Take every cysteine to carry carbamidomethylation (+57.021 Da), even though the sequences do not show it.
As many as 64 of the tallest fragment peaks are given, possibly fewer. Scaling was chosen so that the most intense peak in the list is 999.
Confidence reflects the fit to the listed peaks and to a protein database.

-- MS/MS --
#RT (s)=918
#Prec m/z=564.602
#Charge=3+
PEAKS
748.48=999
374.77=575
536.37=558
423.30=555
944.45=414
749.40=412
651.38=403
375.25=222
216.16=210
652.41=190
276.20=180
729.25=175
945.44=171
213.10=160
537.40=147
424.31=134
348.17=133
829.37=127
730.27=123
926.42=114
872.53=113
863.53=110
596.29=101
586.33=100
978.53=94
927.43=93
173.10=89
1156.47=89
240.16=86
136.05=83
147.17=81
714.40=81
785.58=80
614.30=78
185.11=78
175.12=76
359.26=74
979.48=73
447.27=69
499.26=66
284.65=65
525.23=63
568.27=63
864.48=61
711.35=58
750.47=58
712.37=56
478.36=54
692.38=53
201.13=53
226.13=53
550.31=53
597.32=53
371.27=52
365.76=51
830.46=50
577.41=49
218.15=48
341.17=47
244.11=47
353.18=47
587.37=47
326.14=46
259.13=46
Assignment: SKGPSEQDDPDLFTR (almost certain)
Monoisotopic mass: 1690.7798 Da
Backbone bonds with an ion: 10 of 14
Species: Nitrosopumilus maritimus
Order not fixed by the main ion series: S1-K2, G3-E6
Identified fragments: y6 748.48 | y6++ 374.77 | y4 536.37 | y3 423.30 | b9 944.45 | y6 isotope 749.40 | y5 651.38 | b2 216.16 | y5 isotope 652.41 | y2 276.20 | b9 isotope 945.44 | y4 isotope 537.40 | y3 isotope 424.31 | b8 829.37 | b9-H2O 926.42 | y7 863.53 | b6 586.33 | y8 978.53 | b11 1156.47 | b7 714.40 | y1 175.12 | y8 isotope 979.48 | b6-H2O 568.27 | y7 isotope 864.48 | b8 isotope 830.46 | b4-NH3 353.18 | b6 isotope 587.37 | y2-NH3 259.13

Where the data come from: Sample from Nitrosopumilus maritimus SCM1. The sample: strain: SCM1; material: whole cells; medium: trace metal clean medium with 1 mM ammonia. Digestion of the proteins employed trypsin. Instrument | Orbitrap Fusion. Fragment tolerance: 0.5 m/z.